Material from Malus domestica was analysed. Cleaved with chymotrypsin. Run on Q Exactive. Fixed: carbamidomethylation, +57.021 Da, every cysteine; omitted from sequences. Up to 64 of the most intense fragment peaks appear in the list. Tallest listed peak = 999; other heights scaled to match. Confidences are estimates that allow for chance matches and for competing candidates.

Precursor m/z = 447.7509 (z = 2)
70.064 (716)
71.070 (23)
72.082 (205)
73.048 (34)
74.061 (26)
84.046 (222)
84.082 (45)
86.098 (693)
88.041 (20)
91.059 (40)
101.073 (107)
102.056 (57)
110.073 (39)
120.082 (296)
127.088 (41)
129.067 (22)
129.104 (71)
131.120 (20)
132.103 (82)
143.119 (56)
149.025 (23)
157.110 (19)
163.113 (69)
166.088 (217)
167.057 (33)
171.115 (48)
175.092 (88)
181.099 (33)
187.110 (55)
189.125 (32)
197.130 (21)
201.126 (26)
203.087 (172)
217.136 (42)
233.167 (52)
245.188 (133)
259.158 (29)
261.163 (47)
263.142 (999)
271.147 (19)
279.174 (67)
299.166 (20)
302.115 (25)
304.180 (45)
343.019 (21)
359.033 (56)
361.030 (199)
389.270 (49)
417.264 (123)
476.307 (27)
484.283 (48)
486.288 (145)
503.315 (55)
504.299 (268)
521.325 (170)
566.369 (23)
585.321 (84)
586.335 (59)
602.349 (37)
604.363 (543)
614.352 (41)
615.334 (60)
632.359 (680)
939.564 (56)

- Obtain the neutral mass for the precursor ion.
  It comes to 893.487 Da, via (m/z − 1.00728) × 2.

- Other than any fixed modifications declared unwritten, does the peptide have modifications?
  Negative.

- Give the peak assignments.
  263.142 is y2, 86.098 is immonium L/I, 632.359 is b5, 604.363 is a5, 120.082 is immonium F, 504.299 is b4, 84.046 is immonium Q-NH3, 166.088 is y1, 486.288 is b4-H2O, 417.264 is b3, 101.073 is immonium Q, 615.334 is b5-NH3, 233.167 is int. FL-CO, 389.270 is a3, 261.163 is int. FL, 304.180 is b2, 614.352 is b5-H2O, 201.126 is int. LS

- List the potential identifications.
  RFLSQPF (secure, 98%)